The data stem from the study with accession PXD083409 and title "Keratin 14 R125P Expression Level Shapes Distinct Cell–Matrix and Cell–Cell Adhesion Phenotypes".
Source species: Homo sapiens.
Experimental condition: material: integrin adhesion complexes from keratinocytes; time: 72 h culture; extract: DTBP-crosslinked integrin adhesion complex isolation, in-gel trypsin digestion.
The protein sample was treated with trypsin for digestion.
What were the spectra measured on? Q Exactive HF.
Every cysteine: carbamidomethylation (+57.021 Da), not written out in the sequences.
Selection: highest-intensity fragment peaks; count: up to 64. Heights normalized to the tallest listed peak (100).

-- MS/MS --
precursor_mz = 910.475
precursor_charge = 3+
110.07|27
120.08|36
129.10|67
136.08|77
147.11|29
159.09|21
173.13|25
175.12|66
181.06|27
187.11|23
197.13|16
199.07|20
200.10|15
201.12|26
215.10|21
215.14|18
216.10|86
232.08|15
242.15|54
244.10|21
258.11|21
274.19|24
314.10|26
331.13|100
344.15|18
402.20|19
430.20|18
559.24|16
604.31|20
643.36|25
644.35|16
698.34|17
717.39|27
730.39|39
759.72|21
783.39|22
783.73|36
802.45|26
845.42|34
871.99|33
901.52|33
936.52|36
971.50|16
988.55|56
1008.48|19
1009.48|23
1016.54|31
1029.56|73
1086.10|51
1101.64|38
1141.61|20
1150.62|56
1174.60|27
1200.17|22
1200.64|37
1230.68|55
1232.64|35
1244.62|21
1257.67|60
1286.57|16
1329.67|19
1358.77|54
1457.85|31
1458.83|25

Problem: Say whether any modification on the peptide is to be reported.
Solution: No, none.

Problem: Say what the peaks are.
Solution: y1 = 175.12, y6 = 802.45, y7 = 901.52, y8 = 988.55, y9 = 1101.64, y10 = 1230.68, y11 = 1358.77, y12 = 1457.85, y15²⁺ = 871.99, y16²⁺ = 936.52, y17²⁺ = 1029.56, y18²⁺ = 1086.10, y19²⁺ = 1150.62, y21²⁺ = 1257.67, b2 = 216.10, b3 = 331.13, b4 = 430.20, b5 = 559.24, y19-H2O²⁺ = 1141.61, b2-NH3 = 199.07, b3-NH3 = 314.10, a4 = 402.20, int(LS-CO) = 173.13, int(SV) = 187.11, int(LS) = 201.12, int(DV) = 215.10, int(QI) = 242.15, int(QD) = 244.10, int(EQ) = 258.11, int(DVE) = 344.15, Imm-W = 159.09

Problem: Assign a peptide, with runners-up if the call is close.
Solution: SQDVELWEGEVVKELSVEEQIKR - 0.99

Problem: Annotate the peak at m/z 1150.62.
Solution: The peak at m/z 1150.62 comes from y19²⁺, that is, the last 19 residues (ELWEGEVVKELSVEEQIKR), charge 2+.

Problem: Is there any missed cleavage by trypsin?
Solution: Uncut after K13 and K22; total 2.

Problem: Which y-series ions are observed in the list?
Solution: y1, y6, y7, y8, y9, y10, y11, y12, y15, y16, y17, y18, y19 and y21.